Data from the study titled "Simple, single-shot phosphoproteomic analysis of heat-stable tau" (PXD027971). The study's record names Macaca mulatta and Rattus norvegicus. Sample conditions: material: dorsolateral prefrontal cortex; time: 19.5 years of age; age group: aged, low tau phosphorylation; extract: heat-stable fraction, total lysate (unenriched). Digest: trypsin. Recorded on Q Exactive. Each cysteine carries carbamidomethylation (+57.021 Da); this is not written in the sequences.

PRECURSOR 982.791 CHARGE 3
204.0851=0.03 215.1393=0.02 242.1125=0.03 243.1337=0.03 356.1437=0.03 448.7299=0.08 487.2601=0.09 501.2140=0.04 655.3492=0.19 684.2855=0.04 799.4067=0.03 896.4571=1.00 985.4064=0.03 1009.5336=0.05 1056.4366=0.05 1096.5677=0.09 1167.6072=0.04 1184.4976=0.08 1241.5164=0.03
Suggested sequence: LEEEPEEEAQGPDSPAAASLPGSPAPSQR - probable, 90%
Modified residues: none | Monoisotopic mass: 2945.3527 Da | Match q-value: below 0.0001 | Protein match: Formin-2 (FMN2, A0A5F7ZP55) | Protein positions: 527-555 | Taxon: Macaca mulatta
Annotation:
487.2601	y4+
655.3492	y6+
799.4067	y8+
896.4571	y9+
448.7299	y9++
1009.5336	y10+
1096.5677	y11+
1167.6072	y12+
243.1337	b2+
501.2140	b4+
985.4064	b8+
1056.4366	b9+
1184.4976	b10+
1241.5164	b11+
215.1393	a2+
242.1125	int PGS
356.1437	int EEP
684.2855	int PEEEAQ